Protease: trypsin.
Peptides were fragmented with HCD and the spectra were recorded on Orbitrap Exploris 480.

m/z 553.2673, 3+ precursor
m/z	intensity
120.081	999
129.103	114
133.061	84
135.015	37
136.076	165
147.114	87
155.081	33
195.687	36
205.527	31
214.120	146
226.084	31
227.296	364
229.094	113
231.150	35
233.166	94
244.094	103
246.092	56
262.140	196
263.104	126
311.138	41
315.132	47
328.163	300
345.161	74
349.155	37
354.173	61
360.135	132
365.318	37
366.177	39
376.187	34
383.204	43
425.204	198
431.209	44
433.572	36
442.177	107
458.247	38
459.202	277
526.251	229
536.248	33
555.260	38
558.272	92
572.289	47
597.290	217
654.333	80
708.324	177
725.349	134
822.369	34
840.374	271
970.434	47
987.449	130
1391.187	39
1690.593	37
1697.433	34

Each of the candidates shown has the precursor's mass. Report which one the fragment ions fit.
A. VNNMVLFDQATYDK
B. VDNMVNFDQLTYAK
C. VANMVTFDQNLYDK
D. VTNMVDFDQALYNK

It's A: VNNMVLFDQATYDK.

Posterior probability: 0.99
Fragment assignments:
y1+ 147.114
y2+ 262.140
y3+ 425.204
y4+ 526.251
y5+ 597.290
y6+ 725.349
y7+ 840.374
y8+ 987.449
b2+ 214.120
b3+ 328.163
b4+ 459.202
b5+ 558.272
y1-H2O+ 129.103
y6-NH3+ 708.324
y6-H2O++ 354.173
y7-H2O+ 822.369
b3-NH3+ 311.138
b4-NH3+ 442.177
b6-NH3+ 654.333
a4+ 431.209
int NN 229.094
int DQ 244.094
int NM 246.092
int FD 263.104
int DQA 315.132
int NMV 345.161
int NNM 360.135
int LFD 376.187
int NMVL 458.247
immonium F 120.081
immonium Y 136.076